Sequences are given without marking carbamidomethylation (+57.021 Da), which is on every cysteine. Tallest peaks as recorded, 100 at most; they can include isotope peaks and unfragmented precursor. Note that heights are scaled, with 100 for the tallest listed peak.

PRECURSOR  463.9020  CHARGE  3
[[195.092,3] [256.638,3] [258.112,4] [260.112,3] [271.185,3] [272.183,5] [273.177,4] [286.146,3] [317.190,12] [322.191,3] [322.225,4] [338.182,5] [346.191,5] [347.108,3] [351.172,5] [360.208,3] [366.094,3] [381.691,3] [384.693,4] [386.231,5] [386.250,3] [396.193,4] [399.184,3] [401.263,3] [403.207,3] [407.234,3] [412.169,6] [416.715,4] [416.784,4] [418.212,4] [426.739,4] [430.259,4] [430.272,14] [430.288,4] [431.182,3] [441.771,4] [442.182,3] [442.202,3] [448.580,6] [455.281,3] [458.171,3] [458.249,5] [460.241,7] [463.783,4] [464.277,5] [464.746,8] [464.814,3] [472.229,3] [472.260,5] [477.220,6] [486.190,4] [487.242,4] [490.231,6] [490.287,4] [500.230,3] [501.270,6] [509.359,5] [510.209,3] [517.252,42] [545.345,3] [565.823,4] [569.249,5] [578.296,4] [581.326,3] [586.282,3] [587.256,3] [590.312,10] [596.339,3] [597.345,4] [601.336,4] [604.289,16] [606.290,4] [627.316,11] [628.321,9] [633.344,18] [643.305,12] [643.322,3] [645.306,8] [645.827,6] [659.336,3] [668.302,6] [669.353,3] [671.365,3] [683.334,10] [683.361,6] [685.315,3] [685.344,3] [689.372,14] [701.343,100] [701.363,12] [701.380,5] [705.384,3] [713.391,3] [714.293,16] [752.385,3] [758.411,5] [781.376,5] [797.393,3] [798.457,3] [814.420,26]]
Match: VCTSKIPSGGGGGGR
Probability correct: 90%
Modifications: only the fixed ones
Monoisotopic mass: 1388.6830 Da
Mass error: +0.8 ppm
Bond coverage: 8 of 14
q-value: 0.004
Order not shown by the fragments: T3-K5, G12-R15
Explained peaks: 346.191 -> y4+, 403.207 -> y5+, 517.252 -> y7+, 604.289 -> y8+, 701.343 -> y9+, 351.172 -> y9++, 814.420 -> y10+, 645.827 -> y14++, 260.112 -> b2+, 689.372 -> b6+, 500.230 -> y7-NH3+, 586.282 -> y8-H2O+, 587.256 -> y8-NH3+, 683.334 -> y9-H2O+, 797.393 -> y10-NH3+, 671.365 -> b6-H2O+, 430.272 -> int(TSKI), 477.220 -> int(CTSK)

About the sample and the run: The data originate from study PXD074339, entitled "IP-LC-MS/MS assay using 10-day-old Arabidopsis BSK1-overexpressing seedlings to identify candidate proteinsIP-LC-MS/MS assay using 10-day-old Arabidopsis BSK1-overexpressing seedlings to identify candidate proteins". Organism of origin: Arabidopsis thaliana. Proteins were proteolysed with trypsin. Recorded with CID fragmentation (instrument: timsTOF Pro).